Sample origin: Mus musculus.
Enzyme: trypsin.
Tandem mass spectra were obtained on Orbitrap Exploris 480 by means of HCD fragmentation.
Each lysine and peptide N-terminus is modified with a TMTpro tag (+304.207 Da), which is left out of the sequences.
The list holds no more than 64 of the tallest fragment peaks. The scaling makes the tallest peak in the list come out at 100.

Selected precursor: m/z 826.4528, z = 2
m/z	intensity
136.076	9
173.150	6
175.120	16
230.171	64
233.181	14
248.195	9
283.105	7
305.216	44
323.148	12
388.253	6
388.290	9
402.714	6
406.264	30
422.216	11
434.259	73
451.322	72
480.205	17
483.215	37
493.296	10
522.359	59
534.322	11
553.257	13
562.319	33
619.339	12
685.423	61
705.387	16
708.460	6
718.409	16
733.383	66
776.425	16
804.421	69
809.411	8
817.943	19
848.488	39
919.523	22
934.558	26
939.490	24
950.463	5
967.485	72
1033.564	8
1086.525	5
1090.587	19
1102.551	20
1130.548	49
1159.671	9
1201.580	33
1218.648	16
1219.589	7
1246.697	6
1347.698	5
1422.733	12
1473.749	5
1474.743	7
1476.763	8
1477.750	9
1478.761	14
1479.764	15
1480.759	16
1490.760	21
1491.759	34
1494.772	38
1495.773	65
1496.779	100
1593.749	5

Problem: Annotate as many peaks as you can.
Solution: 451.322 [y1+ +K]; 522.359 [y2+ +A]; 685.423 [y3+ +Y]; 848.488 [y4+ +Y]; 919.523 [y5+ +A]; 1033.564 [y6+ +N]; 1090.587 [y7+ +G]; 1218.648 [y8+ +Q]; 434.259 [b1+ +E]; 562.319 [b2+ +Q]; 619.339 [b3+ +G]; 733.383 [b4+ +N]; 804.421 [b5+ +A]; 967.485 [b6+ +Y]; 1130.548 [b7+ +Y]; 1201.580 [b8+ +A]; 950.463 [b6-NH3+]; 406.264 [a1+]; 534.322 [a2+]; 705.387 [a4+]; 776.425 [a5+]; 939.490 [a6+]; 1102.551 [a7+]; 817.943 [precursor-NH3++]; 136.076 [Y immonium]; 305.216 [whole tag]

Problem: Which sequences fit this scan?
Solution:
1. EQGNAYYAK | confident
Probable co-eluting peptide: TSPQPESGIK, 2+, precursor 826.49. Ions: 493.296 [b2+]; 708.460 [y4+]; 718.409 [b4+]; 934.558 [y6+]; 1159.671 [y8+]; 1246.697 [y9+]